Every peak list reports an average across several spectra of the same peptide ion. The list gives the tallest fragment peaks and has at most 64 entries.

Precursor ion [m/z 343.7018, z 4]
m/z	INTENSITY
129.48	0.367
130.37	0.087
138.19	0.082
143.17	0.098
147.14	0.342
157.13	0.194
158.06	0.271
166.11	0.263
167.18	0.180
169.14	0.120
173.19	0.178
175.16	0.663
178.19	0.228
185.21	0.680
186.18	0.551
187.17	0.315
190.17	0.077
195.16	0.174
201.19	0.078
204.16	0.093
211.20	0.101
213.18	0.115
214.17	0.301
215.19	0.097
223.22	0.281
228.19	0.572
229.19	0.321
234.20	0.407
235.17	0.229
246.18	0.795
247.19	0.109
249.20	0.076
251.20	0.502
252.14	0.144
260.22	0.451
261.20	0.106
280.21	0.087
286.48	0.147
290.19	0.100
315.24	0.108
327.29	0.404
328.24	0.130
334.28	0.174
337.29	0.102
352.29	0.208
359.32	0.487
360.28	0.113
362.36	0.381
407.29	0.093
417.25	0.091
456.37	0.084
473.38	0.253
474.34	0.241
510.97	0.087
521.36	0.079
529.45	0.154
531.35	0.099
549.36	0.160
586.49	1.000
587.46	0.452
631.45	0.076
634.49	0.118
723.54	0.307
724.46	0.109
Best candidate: TLHPSIHGGILAR
Confidence in the match: confident
Modifications: none; Explained intensity: 37%; Cleavages seen: 7 of 12; Order not fixed by the main ion series: T1-H3, P4-I6, G9-I10
Fragment matches: 586.49 [y6], 246.18 [y2], 175.16 [y1], 228.19 [y2-H2O], 359.32 [y3], 587.46 [y6 M+1], 362.36 [y7++], 723.54 [y7], 352.29 [b3], 157.13 [y1-H2O], 334.28 [b3-H2O], 529.45 [y5], 360.28 [y3 M+1], 724.46 [y7 M+1], 510.97 [y10++], 631.45 [b6-H2O]

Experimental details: The sample under study is from Zea mays. Fragmentation type: HCD. Fragment m/z values are accurate only to about 0.5.